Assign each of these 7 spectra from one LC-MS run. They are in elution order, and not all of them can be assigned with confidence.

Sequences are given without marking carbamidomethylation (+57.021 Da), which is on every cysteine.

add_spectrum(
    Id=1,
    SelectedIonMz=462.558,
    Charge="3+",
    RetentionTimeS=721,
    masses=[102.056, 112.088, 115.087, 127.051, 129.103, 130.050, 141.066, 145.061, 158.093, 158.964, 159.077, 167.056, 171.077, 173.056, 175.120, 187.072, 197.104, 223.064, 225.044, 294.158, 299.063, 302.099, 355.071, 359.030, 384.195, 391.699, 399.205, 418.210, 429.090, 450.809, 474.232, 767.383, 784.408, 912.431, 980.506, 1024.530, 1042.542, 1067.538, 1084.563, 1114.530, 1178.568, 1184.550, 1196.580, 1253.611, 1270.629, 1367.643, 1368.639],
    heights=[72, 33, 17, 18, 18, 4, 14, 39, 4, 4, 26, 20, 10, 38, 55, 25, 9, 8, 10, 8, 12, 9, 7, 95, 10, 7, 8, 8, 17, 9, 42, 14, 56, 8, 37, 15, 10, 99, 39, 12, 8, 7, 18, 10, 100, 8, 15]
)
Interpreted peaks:
* 175.120 = y1
* 474.232 = y4
* 784.408 = y7
* 1084.563 = y10
* 1270.629 = y12
* 173.056 = b2
* 302.099 = b3
* 912.431 = b9
* 158.093 = y1-NH3
* 767.383 = y7-NH3
* 384.195 = y7-NH3++
* 980.506 = y9-NH3
* 1067.538 = y10-NH3
* 1196.580 = y11-NH3
* 1253.611 = y12-NH3
* 145.061 = a2
* 159.077 = int GE-CO
* 171.077 = int P(ox)G
* 187.072 = int GE
* 102.056 = imm. E
* 112.088 = imm. R-NH3
Putative peptide: DGESGRPGRP(ox)GER [likely, 70%]; none of these [unlikely, 30%]
Measured neutral mass: 1384.652 Da

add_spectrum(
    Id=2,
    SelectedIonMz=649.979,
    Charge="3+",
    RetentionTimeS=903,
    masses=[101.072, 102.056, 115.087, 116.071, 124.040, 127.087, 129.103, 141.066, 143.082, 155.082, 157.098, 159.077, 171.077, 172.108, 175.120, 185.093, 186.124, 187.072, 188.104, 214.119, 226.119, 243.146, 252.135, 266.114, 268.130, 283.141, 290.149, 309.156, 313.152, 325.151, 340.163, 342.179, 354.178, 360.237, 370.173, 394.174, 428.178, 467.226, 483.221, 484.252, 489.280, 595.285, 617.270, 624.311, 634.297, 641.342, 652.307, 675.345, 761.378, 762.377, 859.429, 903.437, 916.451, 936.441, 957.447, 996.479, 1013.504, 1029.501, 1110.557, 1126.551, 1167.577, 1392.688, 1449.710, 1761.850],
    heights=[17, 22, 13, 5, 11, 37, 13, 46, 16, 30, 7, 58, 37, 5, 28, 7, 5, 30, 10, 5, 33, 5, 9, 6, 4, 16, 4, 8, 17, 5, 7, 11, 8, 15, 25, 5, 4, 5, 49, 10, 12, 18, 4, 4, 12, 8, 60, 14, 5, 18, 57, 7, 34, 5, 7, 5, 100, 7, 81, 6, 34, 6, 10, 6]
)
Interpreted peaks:
* 175.120 = y1
* 360.237 = y3
* 489.280 = y4
* 675.345 = y6
* 762.377 = y7
* 859.429 = y8
* 916.451 = y9
* 1013.504 = y10
* 1110.557 = y11
* 1167.577 = y12
* 1392.688 = y14
* 1449.710 = y15
* 1761.850 = y19
* 187.072 = b2
* 428.178 = b5
* 172.108 = y3-NH3++
* 996.479 = y10-NH3
* 159.077 = a2
* 115.087 = int AA-CO
* 127.087 = int GP-CO
* 143.082 = int AA
* 155.082 = int GP
* 157.098 = int PS-CO
* 171.077 = int P(ox)G
* 185.093 = int PS
* 186.124 = int GK
* 226.119 = int PQ
* 252.135 = int GPP
* 283.141 = int GPQ
* 309.156 = int GPPG
* 313.152 = int P(ox)GAA
* 340.163 = int GPQG
* 354.178 = int AGPQ
* 370.173 = int P(ox)GAAG
* 467.226 = int P(ox)GAAGP
* 101.072 = imm. Q
* 102.056 = imm. E
Putative peptide: GEP(ox)GAAGPQGPPGPSGEEGKR [possible, 60%]; none of these [possible, 40%]
Measured neutral mass: 1946.915 Da

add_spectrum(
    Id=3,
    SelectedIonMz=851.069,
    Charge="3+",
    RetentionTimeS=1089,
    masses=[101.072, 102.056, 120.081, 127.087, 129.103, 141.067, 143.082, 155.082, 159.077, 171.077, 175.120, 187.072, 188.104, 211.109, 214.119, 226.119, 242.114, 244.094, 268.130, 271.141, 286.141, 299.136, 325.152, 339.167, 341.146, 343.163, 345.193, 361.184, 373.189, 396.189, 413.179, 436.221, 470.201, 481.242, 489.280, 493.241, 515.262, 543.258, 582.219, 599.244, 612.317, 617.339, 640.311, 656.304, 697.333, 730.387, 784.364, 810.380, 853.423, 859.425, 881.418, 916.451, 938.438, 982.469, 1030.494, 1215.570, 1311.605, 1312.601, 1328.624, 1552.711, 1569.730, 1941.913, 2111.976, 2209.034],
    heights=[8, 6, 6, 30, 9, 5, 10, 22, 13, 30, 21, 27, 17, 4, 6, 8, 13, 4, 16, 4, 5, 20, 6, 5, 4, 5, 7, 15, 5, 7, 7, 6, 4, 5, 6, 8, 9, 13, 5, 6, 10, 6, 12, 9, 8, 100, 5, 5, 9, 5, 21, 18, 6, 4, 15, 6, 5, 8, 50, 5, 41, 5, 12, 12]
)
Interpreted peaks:
* 175.120 = y1
* 361.184 = y3
* 489.280 = y4
* 617.339 = y6
* 730.387 = y7
* 859.425 = y8
* 916.451 = y9
* 1030.494 = y10
* 1215.570 = y12
* 1328.624 = y13
* 1569.730 = y16
* 1941.913 = y20
* 2111.976 = y22
* 2209.034 = y23
* 187.072 = b2
* 286.141 = b3
* 343.163 = b4
* 982.469 = b11
* 1311.605 = y13-NH3
* 656.304 = y13-NH3++
* 1552.711 = y16-NH3
* 268.130 = b3-H2O
* 325.152 = b4-H2O
* 159.077 = a2
* 127.087 = int GP-CO
* 143.082 = int P(ox)G-CO
* 155.082 = int GP
* 171.077 = int P(ox)G
* 211.109 = int PP(ox)
* 226.119 = int GPA
* 242.114 = int P(ox)GA
* 299.136 = int P(ox)GQ
* 339.167 = int P(ox)GPA
* 373.189 = int PAGF
* 396.189 = int P(ox)GPAG
* 413.179 = int P(ox)GQN
* 436.221 = int PP(ox)GPA
* 470.201 = int P(ox)GQNG
* 493.241 = int PP(ox)GPAG
* 543.258 = int P(ox)GPAGF
* 599.244 = int P(ox)GQNGE
* 101.072 = imm. Q
* 102.056 = imm. E
* 120.081 = imm. F
Putative peptide: GEVGPP(ox)GPAGFP(ox)GAP(ox)GQNGEP(ox)GAKGER [likely, 70%]; none of these [unlikely, 30%]
Measured neutral mass: 2550.185 Da

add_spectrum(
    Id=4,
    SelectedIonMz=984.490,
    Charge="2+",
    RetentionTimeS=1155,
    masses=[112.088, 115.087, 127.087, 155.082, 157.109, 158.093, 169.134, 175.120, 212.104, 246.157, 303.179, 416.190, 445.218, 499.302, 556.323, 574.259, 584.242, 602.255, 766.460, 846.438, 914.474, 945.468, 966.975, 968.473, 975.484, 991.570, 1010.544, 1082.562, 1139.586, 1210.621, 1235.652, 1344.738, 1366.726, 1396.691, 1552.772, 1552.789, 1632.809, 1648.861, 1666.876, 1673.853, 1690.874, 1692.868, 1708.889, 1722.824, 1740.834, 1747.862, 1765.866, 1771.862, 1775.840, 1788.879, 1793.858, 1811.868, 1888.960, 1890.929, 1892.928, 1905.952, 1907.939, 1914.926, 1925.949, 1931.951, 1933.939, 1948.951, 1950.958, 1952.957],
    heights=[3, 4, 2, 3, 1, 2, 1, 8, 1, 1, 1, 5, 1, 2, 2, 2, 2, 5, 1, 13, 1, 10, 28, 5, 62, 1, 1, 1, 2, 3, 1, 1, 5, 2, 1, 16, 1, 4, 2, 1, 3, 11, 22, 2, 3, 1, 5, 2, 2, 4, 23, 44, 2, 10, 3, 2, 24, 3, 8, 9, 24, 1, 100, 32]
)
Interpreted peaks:
* 175.120 = y1
* 246.157 = y2
* 303.179 = y3
* 499.302 = y5
* 556.323 = y6
* 766.460 = y8
* 991.570 = y11
* 1344.738 = y16
* 1552.789 = y18
* 1708.889 = y19
* 416.190 = b4
* 1722.824 = b20
* 1793.858 = b21
* 157.109 = y1-H2O
* 158.093 = y1-NH3
* 1690.874 = y19-H2O
* 846.438 = y19-NH3++
* 1775.840 = b21-H2O
* 1765.866 = a21
* 975.484 = precursor-H2O++
* 112.088 = imm. R-NH3
Putative peptide: SGDRGEAGPAGPAGPIGPVGAR + a sodium ion in place of a proton (+21.982 Da) (site open) [possible, 40%]; none of these [possible, 60%]
Measured neutral mass: 1966.965 Da

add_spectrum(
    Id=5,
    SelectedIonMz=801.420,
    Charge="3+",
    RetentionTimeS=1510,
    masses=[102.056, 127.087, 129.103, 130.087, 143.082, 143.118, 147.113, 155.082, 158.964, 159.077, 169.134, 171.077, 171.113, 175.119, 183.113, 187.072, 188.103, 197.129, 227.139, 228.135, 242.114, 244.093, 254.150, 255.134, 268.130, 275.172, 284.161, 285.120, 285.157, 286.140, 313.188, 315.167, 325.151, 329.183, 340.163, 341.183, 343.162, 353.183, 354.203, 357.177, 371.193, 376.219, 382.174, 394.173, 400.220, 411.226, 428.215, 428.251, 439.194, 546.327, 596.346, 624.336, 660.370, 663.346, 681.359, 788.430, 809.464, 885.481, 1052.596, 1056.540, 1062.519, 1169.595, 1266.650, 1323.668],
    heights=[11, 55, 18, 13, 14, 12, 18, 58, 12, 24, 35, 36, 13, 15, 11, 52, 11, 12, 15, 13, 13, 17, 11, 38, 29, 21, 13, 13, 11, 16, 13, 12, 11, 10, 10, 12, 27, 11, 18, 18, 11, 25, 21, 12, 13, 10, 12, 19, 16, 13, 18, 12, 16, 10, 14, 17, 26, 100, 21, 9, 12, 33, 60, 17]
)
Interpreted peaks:
* 147.113 = y1
* 275.172 = y3
* 376.219 = y4
* 546.327 = y6
* 660.370 = y7
* 788.430 = y9
* 885.481 = y10
* 1056.540 = y12
* 1169.595 = y13
* 1266.650 = y14
* 1323.668 = y15
* 187.072 = b2
* 286.140 = b3
* 343.162 = b4
* 129.103 = y1-H2O
* 130.087 = y1-NH3
* 268.130 = b3-H2O
* 325.151 = b4-H2O
* 159.077 = a2
* 315.167 = a4
* 242.114 = int SGP
* 254.150 = int GPV
* 284.161 = int GLP(ox)
* 285.120 = int P(ox)GN
* 285.157 = int NGL
* 329.183 = int GLTG
* 340.163 = int NPGA
* 341.183 = int GLP(ox)G
* 371.193 = int P(ox)GLS
* 382.174 = int PP(ox)GN
* 428.215 = int P(ox)GLSG
* 439.194 = int P(ox)GNPG
* 102.056 = imm. E
Putative peptide: GEVGLP(ox)GLSGPVGPP(ox)GNPGANGLTGAK [possible, 60%]; none of these [possible, 40%]
Measured neutral mass: 2401.238 Da

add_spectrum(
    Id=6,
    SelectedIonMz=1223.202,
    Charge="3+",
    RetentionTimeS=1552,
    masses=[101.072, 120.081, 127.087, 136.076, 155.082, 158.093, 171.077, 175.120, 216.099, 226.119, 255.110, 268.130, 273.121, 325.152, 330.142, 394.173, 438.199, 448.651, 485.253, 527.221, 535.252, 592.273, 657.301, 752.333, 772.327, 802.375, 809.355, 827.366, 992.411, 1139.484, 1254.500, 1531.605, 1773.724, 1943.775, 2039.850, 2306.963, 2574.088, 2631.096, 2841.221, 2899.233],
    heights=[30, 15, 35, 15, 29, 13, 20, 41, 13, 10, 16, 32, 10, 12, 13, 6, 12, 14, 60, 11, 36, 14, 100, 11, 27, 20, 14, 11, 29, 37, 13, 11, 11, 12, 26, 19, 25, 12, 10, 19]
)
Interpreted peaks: no assignments
Putative peptide: unassigned
Measured neutral mass: 3666.584 Da

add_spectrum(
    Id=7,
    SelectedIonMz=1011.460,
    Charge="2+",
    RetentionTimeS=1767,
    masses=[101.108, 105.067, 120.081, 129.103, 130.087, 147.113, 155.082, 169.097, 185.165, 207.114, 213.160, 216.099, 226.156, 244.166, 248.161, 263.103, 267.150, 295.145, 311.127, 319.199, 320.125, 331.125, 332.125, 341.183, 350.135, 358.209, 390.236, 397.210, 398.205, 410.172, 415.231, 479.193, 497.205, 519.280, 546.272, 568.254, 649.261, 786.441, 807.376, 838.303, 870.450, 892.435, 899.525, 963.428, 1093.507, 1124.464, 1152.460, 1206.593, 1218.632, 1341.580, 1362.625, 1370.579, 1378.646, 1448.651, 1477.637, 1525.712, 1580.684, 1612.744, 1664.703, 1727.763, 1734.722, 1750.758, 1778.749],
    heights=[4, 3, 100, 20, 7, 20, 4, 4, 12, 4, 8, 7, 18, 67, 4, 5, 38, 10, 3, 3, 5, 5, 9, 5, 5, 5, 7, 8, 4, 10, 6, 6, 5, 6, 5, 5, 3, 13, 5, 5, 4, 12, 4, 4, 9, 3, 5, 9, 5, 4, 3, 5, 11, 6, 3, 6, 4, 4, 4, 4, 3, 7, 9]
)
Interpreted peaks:
* 147.113 = y1
* 244.166 = y2
* 358.209 = y3
* 415.231 = y4
* 546.272 = y5
* 870.450 = y9
* 1378.646 = y14
* 1525.712 = y15
* 1612.744 = y16
* 1727.763 = y17
* 295.145 = b2
* 410.172 = b3
* 497.205 = b4
* 838.303 = b7
* 1152.460 = b10
* 1664.703 = b16
* 1778.749 = b17
* 129.103 = y1-H2O
* 130.087 = y1-NH3
* 226.156 = y2-H2O
* 341.183 = y3-NH3
* 398.205 = y4-NH3
* 479.193 = b4-H2O
* 267.150 = a2
* 1124.464 = a10
* 1750.758 = a17
* 155.082 = int PG
* 263.103 = int FD
* 332.125 = int FDS-H2O
* 350.135 = int FDS
* 101.108 = imm. K
* 120.081 = imm. F
Putative peptide: FFDSFGDLSNPGAVMGNPK + a sodium ion in place of a proton (+21.982 Da) (site open) [probable, 90%]
Measured neutral mass: 2020.905 Da

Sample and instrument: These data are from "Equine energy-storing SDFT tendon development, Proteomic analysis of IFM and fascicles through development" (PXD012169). Sample organism: Equus caballus. Sample conditions: material: superficial digital flexor tendon interfascicular matrix. The digestion used trypsin. The mass spectrometer was Q Exactive.